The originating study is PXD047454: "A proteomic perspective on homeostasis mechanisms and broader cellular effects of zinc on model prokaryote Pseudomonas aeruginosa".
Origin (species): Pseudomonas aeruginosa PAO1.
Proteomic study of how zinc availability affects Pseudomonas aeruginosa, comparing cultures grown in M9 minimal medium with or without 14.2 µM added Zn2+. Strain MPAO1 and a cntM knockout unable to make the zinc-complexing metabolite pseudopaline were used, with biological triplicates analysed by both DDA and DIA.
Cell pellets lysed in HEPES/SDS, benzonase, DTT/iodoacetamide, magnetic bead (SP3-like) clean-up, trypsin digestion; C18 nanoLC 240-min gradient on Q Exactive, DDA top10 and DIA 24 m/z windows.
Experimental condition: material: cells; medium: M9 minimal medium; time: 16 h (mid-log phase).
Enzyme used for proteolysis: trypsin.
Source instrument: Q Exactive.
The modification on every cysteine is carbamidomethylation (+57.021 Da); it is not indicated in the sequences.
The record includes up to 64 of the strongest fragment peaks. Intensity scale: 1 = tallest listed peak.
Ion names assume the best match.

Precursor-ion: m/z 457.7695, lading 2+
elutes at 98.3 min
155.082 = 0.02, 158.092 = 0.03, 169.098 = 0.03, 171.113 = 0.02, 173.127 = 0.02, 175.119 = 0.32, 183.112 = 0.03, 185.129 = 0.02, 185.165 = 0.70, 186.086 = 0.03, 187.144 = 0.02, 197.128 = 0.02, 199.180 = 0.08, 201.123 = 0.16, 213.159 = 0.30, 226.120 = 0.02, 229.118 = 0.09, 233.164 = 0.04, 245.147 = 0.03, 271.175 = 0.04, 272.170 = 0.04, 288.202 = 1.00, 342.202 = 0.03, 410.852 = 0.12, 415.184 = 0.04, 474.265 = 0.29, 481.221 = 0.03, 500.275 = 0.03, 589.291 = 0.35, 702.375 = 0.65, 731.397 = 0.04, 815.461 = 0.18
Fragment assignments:
  175.119 y1 +R
  288.202 y2 +L
  474.265 y4 +AD
  589.291 y5 +D
  702.375 y6 +L
  815.461 y7 +L
  213.159 b2 +VL
  158.092 y1-NH3
  271.175 y2-NH3
  185.165 a2
  201.123 LD-CO internal
  229.118 LD internal
  342.202 LLD internal
  415.184 LDAD internal
Rank 1: VLLDADLR (99%)
Mods: none
Calculated monoisotopic mass: 913.5233 Da
Error: +1.3 ppm
Matched intensity: 87%
Cleavages seen: 6 of 7
From protein: Alpha-1,6-rhamnosyltransferase MigA (migA, Q9I5M1)
Stretches of unproven order: A5-D6